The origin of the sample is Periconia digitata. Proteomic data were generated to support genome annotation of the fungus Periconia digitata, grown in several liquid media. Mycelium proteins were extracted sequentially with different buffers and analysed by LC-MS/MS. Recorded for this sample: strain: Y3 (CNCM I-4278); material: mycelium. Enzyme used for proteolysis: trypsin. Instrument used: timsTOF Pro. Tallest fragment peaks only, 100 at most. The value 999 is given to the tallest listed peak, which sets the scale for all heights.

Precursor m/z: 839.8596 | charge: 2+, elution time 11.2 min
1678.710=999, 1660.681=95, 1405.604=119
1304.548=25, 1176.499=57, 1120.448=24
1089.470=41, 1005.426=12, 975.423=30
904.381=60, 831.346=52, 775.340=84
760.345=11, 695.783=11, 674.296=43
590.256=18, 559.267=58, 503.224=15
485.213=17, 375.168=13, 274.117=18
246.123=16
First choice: C[Carbamidomethyl]ITQSNAETDPDEAK, probability 0.99
Monoisotopic mass: 1677.7152 Da; Matched intensity: 94%; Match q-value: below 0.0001; From protein: protein kinase C (PDIGIT_LOCUS698, A0A9W4U1V7); Residues: 510-524; Taxon: Periconia digitata; Observed mass: 1677.705 Da; Stretches of unproven order: C1-I2, P11-K15
Interpreted peaks: 559.267: y5 | 674.296: y6 | 975.423: y9 | 1089.470: y10 | 1176.499: y11 | 1304.548: y12 | 1405.604: y13 | 274.117: b2 | 375.168: b3 | 503.224: b4 | 590.256: b5 | 775.340: b7 | 904.381: b8 | 1005.426: b9 | 1120.448: b10 | 485.213: b4-H2O | 246.123: a2 | 831.346: precursor-NH3++ | 1678.710: precursor